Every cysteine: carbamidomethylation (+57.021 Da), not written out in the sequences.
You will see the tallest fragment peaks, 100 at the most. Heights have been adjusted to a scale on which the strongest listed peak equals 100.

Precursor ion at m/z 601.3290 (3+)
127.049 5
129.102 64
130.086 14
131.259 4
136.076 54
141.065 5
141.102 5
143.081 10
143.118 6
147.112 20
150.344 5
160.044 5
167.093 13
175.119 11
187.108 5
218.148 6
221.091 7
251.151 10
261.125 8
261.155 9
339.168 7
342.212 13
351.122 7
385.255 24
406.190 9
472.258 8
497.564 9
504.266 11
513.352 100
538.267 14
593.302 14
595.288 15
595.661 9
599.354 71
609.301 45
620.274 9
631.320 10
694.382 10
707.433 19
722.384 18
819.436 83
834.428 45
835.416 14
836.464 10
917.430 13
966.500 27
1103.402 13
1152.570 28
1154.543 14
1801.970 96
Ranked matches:
- RILTDYGFEGHPLRK | secure, 99%
Modifications: none
Formula: C82H128N24O22
Monoisotopic mass: 1800.9635 Da
Mass error: +0.9 ppm
Explained intensity: 60%
Backbone bonds with an ion: 7 of 14
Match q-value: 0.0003
From protein: NADH dehydrogenase [ubiquinone] iron-sulfur protein 3, mitochondrial (ALI1, A0A1D8PJ73)
Protein positions: 194-208
Protein's organism: Candida albicans
Measured neutral mass: 1800.965 Da
Peak identities: [(513.352, "y4"), (1801.970, "parent"), (819.436, "b7"), (599.354, "b5"), (129.102, "y1-H2O"), (136.076, "Imm-Y"), (1152.570, "b10"), (966.500, "b8"), (147.112, "y1"), (707.433, "y6"), (593.302, "y10-H2O^2"), (130.086, "y1-NH3"), (836.464, "y7"), (595.661, "parent-NH3^3"), (221.091, "internal YG")]

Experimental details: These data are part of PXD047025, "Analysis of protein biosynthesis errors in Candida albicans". Organism: Candida albicans. Sample conditions: strain: T0; genotype: wild type; material: cells; medium: YPD; time: exponential phase (OD 1.0-1.5). Proteolysis was carried out with trypsin. Recorded on Q Exactive.